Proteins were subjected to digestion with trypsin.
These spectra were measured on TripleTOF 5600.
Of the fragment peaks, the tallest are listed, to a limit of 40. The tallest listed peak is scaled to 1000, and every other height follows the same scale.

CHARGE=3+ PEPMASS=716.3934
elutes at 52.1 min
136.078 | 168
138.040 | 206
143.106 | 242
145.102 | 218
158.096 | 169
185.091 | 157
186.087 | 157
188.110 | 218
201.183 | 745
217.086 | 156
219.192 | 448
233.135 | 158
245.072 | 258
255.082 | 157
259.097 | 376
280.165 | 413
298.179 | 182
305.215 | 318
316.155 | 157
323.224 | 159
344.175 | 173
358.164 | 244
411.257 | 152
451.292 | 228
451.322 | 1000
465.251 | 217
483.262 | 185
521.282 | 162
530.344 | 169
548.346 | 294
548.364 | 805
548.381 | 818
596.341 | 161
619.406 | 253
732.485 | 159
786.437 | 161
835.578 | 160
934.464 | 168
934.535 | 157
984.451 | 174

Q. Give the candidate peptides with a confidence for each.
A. NAPSIIFIDEIDSIAPK(itraq8)
How sure: 0.99

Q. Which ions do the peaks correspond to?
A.
451.32 y1
548.36 y2
619.41 y3
465.25 b5-H2O
483.26 b5
596.34 b6
732.49 y4
186.09 b2
934.54 y6
411.26 PSII internal

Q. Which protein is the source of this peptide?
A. dolichol kinase (Ahy_B03g066409, A0A445A3Z4), residues 505 to 521 (other genes whose proteins hold it: 9).